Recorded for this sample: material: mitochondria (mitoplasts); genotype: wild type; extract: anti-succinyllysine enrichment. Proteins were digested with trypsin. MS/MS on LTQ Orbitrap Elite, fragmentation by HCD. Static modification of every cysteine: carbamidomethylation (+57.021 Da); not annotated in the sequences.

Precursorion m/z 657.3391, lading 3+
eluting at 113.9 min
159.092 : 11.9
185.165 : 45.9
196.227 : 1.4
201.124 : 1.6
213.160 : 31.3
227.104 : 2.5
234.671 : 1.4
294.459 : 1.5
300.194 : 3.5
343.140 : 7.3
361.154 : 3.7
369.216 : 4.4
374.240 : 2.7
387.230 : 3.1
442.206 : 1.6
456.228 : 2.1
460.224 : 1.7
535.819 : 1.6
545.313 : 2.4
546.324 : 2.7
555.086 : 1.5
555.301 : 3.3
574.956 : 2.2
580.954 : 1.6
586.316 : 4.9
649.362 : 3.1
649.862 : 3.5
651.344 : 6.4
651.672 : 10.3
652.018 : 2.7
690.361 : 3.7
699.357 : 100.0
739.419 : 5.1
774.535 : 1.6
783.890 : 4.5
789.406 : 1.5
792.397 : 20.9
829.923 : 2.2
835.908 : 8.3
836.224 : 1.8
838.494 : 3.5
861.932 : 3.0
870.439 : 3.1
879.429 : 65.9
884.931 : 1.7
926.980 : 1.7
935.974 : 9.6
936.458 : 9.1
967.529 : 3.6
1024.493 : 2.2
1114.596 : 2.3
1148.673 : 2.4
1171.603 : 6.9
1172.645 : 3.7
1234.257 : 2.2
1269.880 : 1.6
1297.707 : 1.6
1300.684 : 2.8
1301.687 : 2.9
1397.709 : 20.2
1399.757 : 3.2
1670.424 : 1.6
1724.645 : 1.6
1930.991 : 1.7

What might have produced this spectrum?
- VLSSWPEGFEVHK(+100.02)NLK, 0.98

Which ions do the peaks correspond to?
W immonium (159.092) | a2 (185.165) | internal LS (201.124) | b2 (213.160) | internal PE (227.104) | b3 (300.194) | internal SSW-H2O (343.140) | internal SSW (361.154) | b4-H2O (369.216) | y3 (374.240) | b4 (387.230) | b5-H2O (555.301) | y9^2+ (586.316) | precursor-H2O^3+ (651.344) | precursor-NH3^3+ (651.672) | y11-H2O^2+ (690.361) | y11^2+ (699.357) | y5 (739.419) | y12-NH3^2+ (783.890) | y12^2+ (792.397) | y13^2+ (835.908) | y6 (838.494) | y14-H2O^2+ (870.439) | y14^2+ (879.429) | y15-H2O^2+ (926.980) | y15^2+ (935.974) | y7 (967.529) | y8 (1114.596) | y9 (1171.603) | y11 (1397.709)